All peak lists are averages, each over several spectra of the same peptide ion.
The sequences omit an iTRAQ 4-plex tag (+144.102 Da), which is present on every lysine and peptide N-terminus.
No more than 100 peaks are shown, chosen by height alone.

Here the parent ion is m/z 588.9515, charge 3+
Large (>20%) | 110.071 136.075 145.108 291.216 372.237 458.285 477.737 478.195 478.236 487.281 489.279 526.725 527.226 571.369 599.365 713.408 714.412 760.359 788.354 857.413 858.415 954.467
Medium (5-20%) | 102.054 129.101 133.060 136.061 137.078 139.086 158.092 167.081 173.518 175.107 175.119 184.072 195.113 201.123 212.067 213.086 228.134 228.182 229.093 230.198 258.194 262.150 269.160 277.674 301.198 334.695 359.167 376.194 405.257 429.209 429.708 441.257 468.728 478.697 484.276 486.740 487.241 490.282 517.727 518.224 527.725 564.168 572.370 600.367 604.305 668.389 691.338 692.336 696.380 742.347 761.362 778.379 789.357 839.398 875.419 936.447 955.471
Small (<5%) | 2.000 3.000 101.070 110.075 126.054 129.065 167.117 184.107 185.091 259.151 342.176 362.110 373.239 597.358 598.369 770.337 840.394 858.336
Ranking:
#1 INNINPPS(+79.97)SDINSR, good, 95%
Modifications: phosphorylation on S8; Calculated mass: 1763.8325 Da; Matched intensity: 65%; Bond coverage: 12 of 13; Stretches of unproven order: N3-I4
Assignments: y8-H3PO4 (857.413), y9 2+ (526.725), b4 (599.365), b5 (713.408), y8-H3PO4 13C (858.415), y4 (489.279), y9-H3PO4 2+ (477.737), y9 2+ 13C (527.226), y7-H3PO4 (760.359), whole tag (145.108), y8 2+ (478.195), b2 (372.237), a3 (458.285), y9-H3PO4 2+ 13C (478.236), y9-H3PO4 (954.467), a4 (571.369), b5 13C (714.412), y6 (691.338), y1 (175.119), b4 13C (600.367), b1 (258.194), y3 (376.194), y7-H3PO4 13C (761.362), b5-NH3 (696.380), y5 (604.305), y9-H3PO4 13C (955.471), NN internal (229.093), y8 2+ 13C (478.697), y8-H3PO4 2+ (429.209), PP internal (195.113), y4 13C (490.282), NI internal (228.134), y9 2+ 13C2 (527.725), y3-NH3 (359.167), y1-NH3 (158.092), a1 (230.198), y2 (262.150), y6 13C (692.336), y8-H3PO4 2+ 13C (429.708), a4 13C (572.370), PPS(+79.97)SD internal (564.168), PP-CO internal (167.117), y7 (858.336), PPS(+79.97) internal (362.110), b2 13C (373.239), NNI internal (342.176)

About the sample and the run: The sample was obtained from Plasmodium falciparum. The spectra were recorded with HCD fragmentation.